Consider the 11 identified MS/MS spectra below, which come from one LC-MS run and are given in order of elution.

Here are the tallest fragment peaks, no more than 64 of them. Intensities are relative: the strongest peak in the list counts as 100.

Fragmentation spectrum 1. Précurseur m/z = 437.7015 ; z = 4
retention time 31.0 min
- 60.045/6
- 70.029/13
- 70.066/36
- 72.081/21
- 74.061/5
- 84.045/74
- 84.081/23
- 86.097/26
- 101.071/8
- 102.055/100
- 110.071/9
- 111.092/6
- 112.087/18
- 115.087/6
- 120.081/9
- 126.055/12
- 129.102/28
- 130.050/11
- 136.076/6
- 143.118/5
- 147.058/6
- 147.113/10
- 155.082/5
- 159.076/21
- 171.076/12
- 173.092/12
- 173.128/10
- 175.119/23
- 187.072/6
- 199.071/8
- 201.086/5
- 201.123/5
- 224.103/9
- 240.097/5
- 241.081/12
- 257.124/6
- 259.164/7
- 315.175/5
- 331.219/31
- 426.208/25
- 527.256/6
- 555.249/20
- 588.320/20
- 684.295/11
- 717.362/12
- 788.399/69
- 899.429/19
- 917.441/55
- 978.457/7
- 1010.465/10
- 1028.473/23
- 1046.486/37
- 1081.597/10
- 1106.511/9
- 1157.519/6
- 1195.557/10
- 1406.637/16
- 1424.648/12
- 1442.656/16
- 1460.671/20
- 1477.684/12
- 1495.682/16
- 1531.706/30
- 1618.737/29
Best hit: ESAREEEEAEQERR
Assignment confidence: 0.99
Peak labels: [(175.119, "y1 +R"), (331.219, "y2 +R"), (588.320, "y4 +QE"), (717.362, "y5 +E"), (788.399, "y6 +A"), (917.441, "y7 +E"), (1046.486, "y8 +E"), (1460.671, "y11 +REE"), (1531.706, "y12 +A"), (1618.737, "y13 +S"), (899.429, "y7-H2O"), (1028.473, "y8-H2O"), (1157.519, "y9-H2O"), (1442.656, "y11-H2O"), (199.071, "b2-H2O"), (426.208, "b4-H2O"), (555.249, "b5-H2O"), (684.295, "b6-H2O"), (102.055, "a1"), (159.076, "internal-SA"), (173.092, "internal-EA-CO"), (201.086, "internal-EA"), (315.175, "internal-SAR"), (60.045, "imm. S"), (84.045, "imm. E-H2O"), (101.071, "imm. Q"), (112.087, "imm. R-NH3")]

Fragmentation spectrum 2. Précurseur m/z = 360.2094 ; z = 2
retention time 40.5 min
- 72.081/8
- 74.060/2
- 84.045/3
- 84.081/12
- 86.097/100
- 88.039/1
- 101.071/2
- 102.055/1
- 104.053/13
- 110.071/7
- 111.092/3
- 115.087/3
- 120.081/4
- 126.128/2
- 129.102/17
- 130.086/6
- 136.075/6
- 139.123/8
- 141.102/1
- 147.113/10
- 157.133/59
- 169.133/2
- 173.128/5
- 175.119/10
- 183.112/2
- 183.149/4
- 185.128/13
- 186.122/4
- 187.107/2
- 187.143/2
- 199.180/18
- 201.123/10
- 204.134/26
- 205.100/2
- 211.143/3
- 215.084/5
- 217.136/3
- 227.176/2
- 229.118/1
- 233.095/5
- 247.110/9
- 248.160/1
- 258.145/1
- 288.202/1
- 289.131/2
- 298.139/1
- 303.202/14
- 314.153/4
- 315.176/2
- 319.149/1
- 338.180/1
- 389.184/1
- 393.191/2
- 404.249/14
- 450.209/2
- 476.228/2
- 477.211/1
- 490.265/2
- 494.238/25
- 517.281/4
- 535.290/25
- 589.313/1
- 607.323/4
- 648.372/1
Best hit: ALMTVGK
Assignment confidence: 0.99
Peak labels: [(147.113, "y1 +K"), (204.134, "y2 +G"), (303.202, "y3 +V"), (404.249, "y4 +T"), (535.290, "y5 +M"), (648.372, "y6 +L"), (185.128, "b2 +AL"), (129.102, "y1-H2O"), (130.086, "y1-NH3"), (186.122, "y2-H2O"), (187.107, "y2-NH3"), (517.281, "y5-H2O"), (157.133, "a2"), (173.128, "internal-TV-CO"), (183.112, "internal-TV-H2O"), (201.123, "internal-TV"), (205.100, "internal-MT-CO"), (215.084, "internal-MT-H2O"), (233.095, "internal-MT"), (258.145, "internal-TVG"), (389.184, "internal-MTVG"), (72.081, "imm. V"), (74.060, "imm. T"), (84.081, "imm. K-NH3"), (86.097, "imm. L/I"), (104.053, "imm. M")]

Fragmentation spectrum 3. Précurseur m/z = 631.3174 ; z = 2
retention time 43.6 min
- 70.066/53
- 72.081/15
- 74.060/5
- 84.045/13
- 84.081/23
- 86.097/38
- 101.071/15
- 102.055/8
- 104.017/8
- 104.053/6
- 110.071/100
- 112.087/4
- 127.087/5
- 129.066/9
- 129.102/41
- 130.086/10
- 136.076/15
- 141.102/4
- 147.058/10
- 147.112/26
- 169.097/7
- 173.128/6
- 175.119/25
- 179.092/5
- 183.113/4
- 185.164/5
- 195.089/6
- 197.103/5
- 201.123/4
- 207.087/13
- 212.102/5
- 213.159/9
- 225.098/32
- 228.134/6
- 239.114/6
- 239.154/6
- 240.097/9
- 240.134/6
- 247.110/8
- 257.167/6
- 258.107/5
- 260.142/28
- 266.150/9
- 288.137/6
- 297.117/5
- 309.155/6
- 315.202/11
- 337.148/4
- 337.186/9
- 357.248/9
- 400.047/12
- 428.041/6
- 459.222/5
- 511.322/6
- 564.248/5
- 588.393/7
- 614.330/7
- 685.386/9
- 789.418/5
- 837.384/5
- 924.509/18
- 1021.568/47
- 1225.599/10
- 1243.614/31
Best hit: HSTFGQSLTQR
Assignment confidence: 0.90
Peak labels: [(175.119, "y1 +R"), (789.418, "y7"), (225.098, "b2 +HS"), (207.087, "b2-H2O"), (197.103, "a2"), (74.060, "imm. T"), (84.045, "imm. Q-NH3"), (86.097, "imm. L/I"), (101.071, "imm. Q"), (110.071, "imm. H"), (112.087, "imm. R-NH3")]

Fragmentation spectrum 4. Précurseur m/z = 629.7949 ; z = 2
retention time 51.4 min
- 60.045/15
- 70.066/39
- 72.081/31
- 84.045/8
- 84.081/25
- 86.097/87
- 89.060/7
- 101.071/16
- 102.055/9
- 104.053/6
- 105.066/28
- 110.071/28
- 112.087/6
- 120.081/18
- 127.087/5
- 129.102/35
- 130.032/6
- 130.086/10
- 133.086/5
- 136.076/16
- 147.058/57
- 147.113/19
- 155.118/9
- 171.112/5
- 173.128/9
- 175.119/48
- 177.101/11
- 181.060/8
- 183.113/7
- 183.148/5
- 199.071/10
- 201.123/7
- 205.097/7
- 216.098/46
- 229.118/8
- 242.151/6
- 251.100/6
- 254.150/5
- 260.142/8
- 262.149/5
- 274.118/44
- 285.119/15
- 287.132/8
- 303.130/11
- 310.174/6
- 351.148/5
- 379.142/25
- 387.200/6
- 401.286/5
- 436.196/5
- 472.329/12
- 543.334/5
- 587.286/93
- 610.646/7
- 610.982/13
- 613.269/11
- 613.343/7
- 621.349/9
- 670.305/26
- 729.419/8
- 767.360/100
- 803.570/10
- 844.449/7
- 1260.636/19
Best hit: GFC(+71.04)LPPHC(+71.04)SR
Assignment confidence: 0.99
Peak labels: [(175.119, "y1 +R"), (262.149, "y2 +S"), (436.196, "y3 +C(+71.04)"), (670.305, "y5 +PH"), (767.360, "y6 +P"), (205.097, "b2 +GF"), (379.142, "b3 +C(+71.04)"), (177.101, "a2"), (351.148, "a3"), (60.045, "imm. S"), (70.066, "imm. P"), (86.097, "imm. L/I"), (110.071, "imm. H"), (112.087, "imm. R-NH3"), (120.081, "imm. F")]

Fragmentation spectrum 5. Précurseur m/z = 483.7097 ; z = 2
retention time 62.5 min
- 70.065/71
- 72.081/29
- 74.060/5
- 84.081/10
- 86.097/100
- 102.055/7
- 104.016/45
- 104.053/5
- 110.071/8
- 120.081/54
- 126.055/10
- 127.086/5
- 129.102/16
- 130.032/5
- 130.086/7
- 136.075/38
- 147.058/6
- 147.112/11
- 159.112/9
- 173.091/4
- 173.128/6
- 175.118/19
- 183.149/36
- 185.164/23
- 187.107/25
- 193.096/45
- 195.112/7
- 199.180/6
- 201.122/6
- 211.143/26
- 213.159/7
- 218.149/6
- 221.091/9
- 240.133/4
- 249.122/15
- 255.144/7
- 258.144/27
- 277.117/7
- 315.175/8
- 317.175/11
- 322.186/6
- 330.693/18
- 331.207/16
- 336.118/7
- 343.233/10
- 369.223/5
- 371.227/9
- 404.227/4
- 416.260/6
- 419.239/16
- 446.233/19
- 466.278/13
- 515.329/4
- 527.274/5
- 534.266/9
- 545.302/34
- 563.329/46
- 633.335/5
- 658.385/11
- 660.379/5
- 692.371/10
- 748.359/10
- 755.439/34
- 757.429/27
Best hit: C(+71.04)DSWWAK
Assignment confidence: 0.90
Peak labels: [(147.112, "y1 +K"), (218.149, "y2 +A"), (404.227, "y3 +W"), (129.102, "y1-H2O"), (130.086, "y1-NH3"), (201.122, "y2-NH3"), (147.058, "a1"), (84.081, "imm. K-NH3")]

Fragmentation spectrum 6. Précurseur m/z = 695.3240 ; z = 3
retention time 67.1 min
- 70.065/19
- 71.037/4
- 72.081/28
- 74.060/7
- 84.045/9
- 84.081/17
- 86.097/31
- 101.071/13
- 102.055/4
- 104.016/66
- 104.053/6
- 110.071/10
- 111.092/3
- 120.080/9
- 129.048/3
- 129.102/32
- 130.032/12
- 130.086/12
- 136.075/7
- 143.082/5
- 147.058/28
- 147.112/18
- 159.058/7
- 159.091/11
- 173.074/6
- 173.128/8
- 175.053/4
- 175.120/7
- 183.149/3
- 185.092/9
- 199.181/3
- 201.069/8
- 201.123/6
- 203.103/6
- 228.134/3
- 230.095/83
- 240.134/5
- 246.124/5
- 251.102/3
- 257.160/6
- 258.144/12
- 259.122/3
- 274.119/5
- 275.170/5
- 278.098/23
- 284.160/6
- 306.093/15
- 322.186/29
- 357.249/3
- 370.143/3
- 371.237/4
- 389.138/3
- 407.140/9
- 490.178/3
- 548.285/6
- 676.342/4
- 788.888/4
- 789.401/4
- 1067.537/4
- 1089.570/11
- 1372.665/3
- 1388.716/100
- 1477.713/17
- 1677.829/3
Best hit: C(+71.04)MTTVSWDGDKLQC(+71.04)VQK
Assignment confidence: 0.99
Peak labels: [(147.112, "y1 +K"), (74.060, "y1++"), (275.170, "y2 +Q"), (548.285, "y4 +C(+71.04)V"), (676.342, "y5 +Q"), (1089.570, "y9"), (1477.713, "y12 +SWD"), (788.888, "y13++ +V"), (1677.829, "y14 +T"), (306.093, "b2 +C(+71.04)M"), (407.140, "b3 +T"), (129.102, "y1-H2O"), (130.086, "y1-NH3"), (257.160, "y2-H2O"), (258.144, "y2-NH3"), (1372.665, "y11-H2O"), (490.178, "b4-H2O"), (147.058, "a1"), (278.098, "a2"), (72.081, "imm. V"), (84.045, "imm. Q-NH3"), (84.081, "imm. K-NH3"), (86.097, "imm. L/I"), (101.071, "imm. Q"), (104.053, "imm. M"), (159.091, "imm. W")]

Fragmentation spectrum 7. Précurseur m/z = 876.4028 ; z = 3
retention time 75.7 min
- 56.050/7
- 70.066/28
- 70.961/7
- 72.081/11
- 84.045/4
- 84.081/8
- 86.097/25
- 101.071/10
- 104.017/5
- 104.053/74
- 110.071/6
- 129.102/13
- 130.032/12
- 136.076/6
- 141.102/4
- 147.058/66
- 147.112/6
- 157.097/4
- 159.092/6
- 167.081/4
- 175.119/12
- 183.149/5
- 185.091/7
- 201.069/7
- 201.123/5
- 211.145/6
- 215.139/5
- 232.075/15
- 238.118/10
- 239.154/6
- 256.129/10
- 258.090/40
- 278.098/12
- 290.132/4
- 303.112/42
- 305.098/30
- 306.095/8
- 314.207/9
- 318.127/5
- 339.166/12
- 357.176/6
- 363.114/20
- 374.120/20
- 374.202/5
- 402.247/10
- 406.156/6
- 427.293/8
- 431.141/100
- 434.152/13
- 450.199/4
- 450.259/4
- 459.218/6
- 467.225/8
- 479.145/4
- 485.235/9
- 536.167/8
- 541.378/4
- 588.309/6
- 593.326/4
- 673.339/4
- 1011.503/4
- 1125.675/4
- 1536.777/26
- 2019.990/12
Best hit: (+42.01)-MMC(+71.04)GAPSATQPATAETQHIADQVR
Assignment confidence: 0.90
Peak labels: [(175.119, "y1 +R"), (402.247, "y3 +QV"), (588.309, "y5 +AD"), (1536.777, "y14"), (305.098, "b2 +(+42.01)-MM"), (479.145, "b3 +C(+71.04)"), (536.167, "b4 +G"), (238.118, "internal-APS-H2O"), (256.129, "internal-APS"), (303.112, "internal-C(+71.04)GA"), (357.176, "internal-PSAT"), (363.114, "internal-MC(+71.04)G"), (434.152, "internal-MC(+71.04)GA"), (485.235, "internal-PSATQ"), (70.066, "imm. P"), (72.081, "imm. V"), (84.045, "imm. E-H2O"), (86.097, "imm. L/I"), (101.071, "imm. Q"), (104.053, "imm. M"), (110.071, "imm. H")]

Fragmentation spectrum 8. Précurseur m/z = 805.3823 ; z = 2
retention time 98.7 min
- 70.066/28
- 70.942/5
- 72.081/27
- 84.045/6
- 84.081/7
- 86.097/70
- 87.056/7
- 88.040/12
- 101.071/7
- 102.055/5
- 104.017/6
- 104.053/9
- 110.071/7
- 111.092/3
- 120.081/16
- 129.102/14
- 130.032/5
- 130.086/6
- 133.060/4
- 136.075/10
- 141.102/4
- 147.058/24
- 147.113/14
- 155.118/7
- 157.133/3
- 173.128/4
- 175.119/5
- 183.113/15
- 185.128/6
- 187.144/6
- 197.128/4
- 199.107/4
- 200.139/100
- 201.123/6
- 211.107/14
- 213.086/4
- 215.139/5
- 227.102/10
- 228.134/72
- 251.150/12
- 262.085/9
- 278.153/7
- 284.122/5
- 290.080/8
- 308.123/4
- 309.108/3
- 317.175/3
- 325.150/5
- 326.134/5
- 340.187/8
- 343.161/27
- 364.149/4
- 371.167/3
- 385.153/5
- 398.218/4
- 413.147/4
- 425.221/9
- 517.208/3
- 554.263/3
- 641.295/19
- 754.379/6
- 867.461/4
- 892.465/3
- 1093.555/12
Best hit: NLDC(+71.04)PELISEFMK
Assignment confidence: 0.99
Peak labels: [(147.113, "y1 +K"), (278.153, "y2 +M"), (425.221, "y3 +F"), (554.263, "y4 +E"), (641.295, "y5 +S"), (754.379, "y6 +I"), (867.461, "y7 +L"), (1093.555, "y9 +PE"), (228.134, "b2 +NL"), (343.161, "b3 +D"), (517.208, "b4 +C(+71.04)"), (129.102, "y1-H2O"), (130.086, "y1-NH3"), (211.107, "b2-NH3"), (325.150, "b3-H2O"), (326.134, "b3-NH3"), (87.056, "a1"), (200.139, "a2"), (173.128, "internal-IS-CO"), (183.113, "internal-IS-H2O"), (199.107, "internal-PE-CO"), (201.123, "internal-IS"), (227.102, "internal-PE"), (262.085, "internal-DC(+71.04)-CO"), (290.080, "internal-DC(+71.04)"), (340.187, "internal-PEL"), (364.149, "internal-SEF"), (70.066, "imm. P"), (84.045, "imm. E-H2O"), (84.081, "imm. K-NH3"), (86.097, "imm. L/I"), (88.040, "imm. D"), (102.055, "imm. E"), (104.053, "imm. M"), (120.081, "imm. F")]

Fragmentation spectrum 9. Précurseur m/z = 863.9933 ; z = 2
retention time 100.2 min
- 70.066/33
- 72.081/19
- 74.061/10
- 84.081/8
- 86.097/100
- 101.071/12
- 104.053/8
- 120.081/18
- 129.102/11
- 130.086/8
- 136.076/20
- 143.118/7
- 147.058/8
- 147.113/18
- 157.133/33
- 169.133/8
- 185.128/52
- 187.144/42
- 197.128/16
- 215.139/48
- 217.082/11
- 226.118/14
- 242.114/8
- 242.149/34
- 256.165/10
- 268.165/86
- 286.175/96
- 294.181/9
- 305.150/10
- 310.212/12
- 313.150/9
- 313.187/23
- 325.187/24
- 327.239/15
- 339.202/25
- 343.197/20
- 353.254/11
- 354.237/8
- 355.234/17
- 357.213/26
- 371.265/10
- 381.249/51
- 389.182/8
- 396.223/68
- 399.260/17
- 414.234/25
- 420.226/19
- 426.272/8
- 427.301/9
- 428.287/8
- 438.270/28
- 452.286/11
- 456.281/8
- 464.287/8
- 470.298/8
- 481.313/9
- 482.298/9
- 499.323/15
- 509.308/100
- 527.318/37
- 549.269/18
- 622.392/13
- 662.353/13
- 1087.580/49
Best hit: AITIAGIPQSIIEC(+71.04)VK
Assignment confidence: 0.99
Peak labels: [(147.113, "y1 +K"), (420.226, "y3 +C(+71.04)V"), (549.269, "y4 +E"), (662.353, "y5 +I"), (1087.580, "y9"), (185.128, "b2 +AI"), (286.175, "b3 +T"), (399.260, "b4 +I"), (470.298, "b5 +A"), (527.318, "b6 +G"), (129.102, "y1-H2O"), (130.086, "y1-NH3"), (268.165, "b3-H2O"), (381.249, "b4-H2O"), (452.286, "b5-H2O"), (509.308, "b6-H2O"), (622.392, "b7-H2O"), (157.133, "a2"), (371.265, "a4"), (499.323, "a6"), (187.144, "internal-IT-CO"), (197.128, "internal-IT-H2O"), (215.139, "internal-IT"), (226.118, "internal-PQ"), (242.149, "internal-IAG"), (313.150, "internal-PQS"), (339.202, "internal-IPQ"), (343.197, "internal-TIAG"), (355.234, "internal-IAGI"), (396.223, "internal-GIPQ"), (70.066, "imm. P"), (72.081, "imm. V"), (74.061, "imm. T"), (84.081, "imm. K-NH3"), (86.097, "imm. L/I"), (101.071, "imm. Q")]

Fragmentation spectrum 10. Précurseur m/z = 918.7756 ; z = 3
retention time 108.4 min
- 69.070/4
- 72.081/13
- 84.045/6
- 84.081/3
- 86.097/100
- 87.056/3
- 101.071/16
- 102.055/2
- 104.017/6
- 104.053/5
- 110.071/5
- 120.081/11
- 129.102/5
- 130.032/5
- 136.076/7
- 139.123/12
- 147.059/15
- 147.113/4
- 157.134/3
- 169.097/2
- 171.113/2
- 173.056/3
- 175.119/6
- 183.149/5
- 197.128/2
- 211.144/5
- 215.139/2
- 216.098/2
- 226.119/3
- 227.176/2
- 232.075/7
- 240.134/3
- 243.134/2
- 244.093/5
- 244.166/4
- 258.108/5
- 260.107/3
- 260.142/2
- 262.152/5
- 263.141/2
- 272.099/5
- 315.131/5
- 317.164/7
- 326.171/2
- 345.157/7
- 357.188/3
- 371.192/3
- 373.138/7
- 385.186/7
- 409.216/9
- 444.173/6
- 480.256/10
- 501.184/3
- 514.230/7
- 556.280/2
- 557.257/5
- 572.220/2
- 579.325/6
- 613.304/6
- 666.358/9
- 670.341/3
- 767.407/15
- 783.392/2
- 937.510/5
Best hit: ADQELLMYSHDNIIC(+71.04)GITSVAFSR
Assignment confidence: 0.99
Peak labels: [(175.119, "y1 +R"), (262.152, "y2 +S"), (409.216, "y3 +F"), (480.256, "y4 +A"), (579.325, "y5 +V"), (666.358, "y6 +S"), (767.407, "y7 +T"), (937.510, "y9 +GI"), (556.280, "y10++ +C(+71.04)"), (315.131, "b3 +ADQ"), (444.173, "b4 +E"), (557.257, "b5 +L"), (670.341, "b6 +L"), (171.113, "internal-GI"), (197.128, "internal-IT-H2O"), (215.139, "internal-IT"), (216.098, "internal-DQ-CO"), (227.176, "internal-LL"), (232.075, "internal-C(+71.04)G"), (243.134, "internal-EL"), (244.093, "internal-DQ"), (258.108, "internal-QE"), (345.157, "internal-IC(+71.04)G"), (371.192, "internal-QEL"), (373.138, "internal-DQE"), (72.081, "imm. V"), (84.045, "imm. E-H2O"), (86.097, "imm. L/I"), (87.056, "imm. N"), (101.071, "imm. Q"), (102.055, "imm. E"), (104.053, "imm. M"), (110.071, "imm. H"), (120.081, "imm. F"), (136.076, "imm. Y")]

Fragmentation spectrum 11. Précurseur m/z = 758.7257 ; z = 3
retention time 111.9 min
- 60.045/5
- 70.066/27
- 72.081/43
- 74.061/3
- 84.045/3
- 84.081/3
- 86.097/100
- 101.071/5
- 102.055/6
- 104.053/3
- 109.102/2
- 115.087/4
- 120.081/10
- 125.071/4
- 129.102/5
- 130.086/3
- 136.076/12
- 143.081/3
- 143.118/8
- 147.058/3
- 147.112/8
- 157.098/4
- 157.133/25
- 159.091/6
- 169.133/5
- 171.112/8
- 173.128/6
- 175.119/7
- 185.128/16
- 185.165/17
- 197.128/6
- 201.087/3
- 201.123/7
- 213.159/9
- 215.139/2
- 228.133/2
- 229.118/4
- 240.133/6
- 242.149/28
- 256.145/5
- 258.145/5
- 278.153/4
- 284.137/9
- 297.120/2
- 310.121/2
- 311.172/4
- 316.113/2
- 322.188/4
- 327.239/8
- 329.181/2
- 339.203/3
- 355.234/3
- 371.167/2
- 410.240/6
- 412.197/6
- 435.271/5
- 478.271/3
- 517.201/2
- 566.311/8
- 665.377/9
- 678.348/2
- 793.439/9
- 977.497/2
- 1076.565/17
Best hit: IVEGQDAEVGLSPWQVMLFR
Assignment confidence: 0.90
Peak labels: [(175.119, "y1 +R"), (322.188, "y2 +F"), (435.271, "y3 +L"), (566.311, "y4 +M"), (665.377, "y5 +V"), (793.439, "y6 +Q"), (1076.565, "y8 +PW"), (213.159, "b2 +IV"), (185.165, "a2"), (129.102, "internal-VG-CO"), (143.118, "internal-GL-CO"), (157.098, "internal-VG"), (171.112, "internal-GL"), (173.128, "internal-LS-CO"), (201.087, "internal-AE"), (201.123, "internal-LS"), (228.133, "internal-QV"), (229.118, "internal-VE"), (240.133, "internal-GLS-H2O"), (256.145, "internal-PW-CO"), (258.145, "internal-GLS"), (284.137, "internal-PW"), (316.113, "internal-DAE"), (412.197, "internal-PWQ"), (60.045, "imm. S"), (70.066, "imm. P"), (72.081, "imm. V"), (84.045, "imm. E-H2O"), (86.097, "imm. L/I"), (101.071, "imm. Q"), (102.055, "imm. E"), (104.053, "imm. M"), (120.081, "imm. F"), (159.091, "imm. W")]

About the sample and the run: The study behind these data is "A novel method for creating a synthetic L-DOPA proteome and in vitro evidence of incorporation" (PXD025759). Material from Homo sapiens was analysed. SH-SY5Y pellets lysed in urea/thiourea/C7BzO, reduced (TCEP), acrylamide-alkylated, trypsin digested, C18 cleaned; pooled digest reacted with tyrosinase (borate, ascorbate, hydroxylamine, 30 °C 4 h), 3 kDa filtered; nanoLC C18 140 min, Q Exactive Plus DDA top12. Sample details: strain: SH-SY5Y; material: cell lysate tryptic digest (pooled, untreated cells); treatment: none (unconverted control digest); dose: none. Peptides were generated by digestion with trypsin.